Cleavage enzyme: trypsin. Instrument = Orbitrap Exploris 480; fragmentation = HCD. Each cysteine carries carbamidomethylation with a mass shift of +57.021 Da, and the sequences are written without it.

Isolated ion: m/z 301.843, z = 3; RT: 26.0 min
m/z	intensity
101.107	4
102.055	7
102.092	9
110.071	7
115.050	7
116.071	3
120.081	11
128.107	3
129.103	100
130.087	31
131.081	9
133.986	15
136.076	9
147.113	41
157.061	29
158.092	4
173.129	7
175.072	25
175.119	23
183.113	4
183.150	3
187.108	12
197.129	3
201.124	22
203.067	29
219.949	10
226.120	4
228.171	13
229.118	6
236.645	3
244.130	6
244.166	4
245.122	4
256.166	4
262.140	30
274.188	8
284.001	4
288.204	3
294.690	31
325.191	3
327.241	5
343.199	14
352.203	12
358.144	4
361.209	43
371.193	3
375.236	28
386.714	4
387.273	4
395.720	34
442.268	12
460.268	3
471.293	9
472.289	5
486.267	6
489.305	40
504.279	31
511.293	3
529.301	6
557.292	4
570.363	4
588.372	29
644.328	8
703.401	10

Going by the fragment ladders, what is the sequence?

A neutral mass of 902.507 Da follows from the precursor at m/z 301.843 with charge 3+.

y series (read from the C-terminus; start 19.018, water plus a proton):
y1 147.113: +128.095 = K
y2 262.140: +115.027 = D
y3 361.209: +99.069 = V
y4 489.305: +128.096 = K
y5 588.372: +99.067 = V
y6 703.401: +115.029 = D
Last y -> MH+ (whole peptide): 200.11 = a gap (could be L/I + S, or T + V, in either order)

The steps fix {200.11}DVKVDK, where a mass stands for residues that they leave open.

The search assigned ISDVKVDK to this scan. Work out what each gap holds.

200.11: IS, 200.116 by calculation
Calculated mass 902.507 Da; observed 902.507 Da.

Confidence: secure
Peak assignments:
147.113: y1
262.140: y2
361.209: y3
489.305: y4
588.372: y5
294.690: y5^2+
703.401: y6
352.203: y6^2+
395.720: y7^2+
201.124: b2
129.103: y1-18
130.087: y1-17
244.130: y2-18
343.199: y3-18
471.293: y4-18
236.645: y4-17^2+
570.363: y5-18
386.714: y7-18^2+
183.113: b2-18
173.129: a2
175.072: int. SD-28
203.067: int. SD
228.171: int. VK
327.241: int. VKV
442.268: int. DVKV
101.107: imm. K